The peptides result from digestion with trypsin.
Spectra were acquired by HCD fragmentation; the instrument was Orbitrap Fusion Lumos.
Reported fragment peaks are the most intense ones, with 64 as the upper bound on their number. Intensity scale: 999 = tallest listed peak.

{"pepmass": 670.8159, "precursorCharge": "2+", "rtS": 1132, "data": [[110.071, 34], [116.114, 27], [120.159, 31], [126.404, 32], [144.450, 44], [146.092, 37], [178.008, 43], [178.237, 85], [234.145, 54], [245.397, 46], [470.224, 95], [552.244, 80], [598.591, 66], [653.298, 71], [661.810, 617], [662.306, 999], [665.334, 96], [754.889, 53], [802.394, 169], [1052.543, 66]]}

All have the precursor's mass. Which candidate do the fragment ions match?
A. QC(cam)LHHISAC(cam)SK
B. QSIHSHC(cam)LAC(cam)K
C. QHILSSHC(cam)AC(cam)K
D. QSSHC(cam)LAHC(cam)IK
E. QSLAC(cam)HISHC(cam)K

A fits best. Match counts for b and y ions: 6 for A, 0 for B, 0 for C, 0 for D and 0 for E.

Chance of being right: 99%
Ions assigned: [(110.071, "immonium H"), (234.145, "y2"), (470.224, "y8 2+"), (552.244, "y5"), (661.810, "precursor-H2O 2+"), (662.306, "precursor-NH3 2+"), (665.334, "y6"), (802.394, "y7"), (1052.543, "y9")]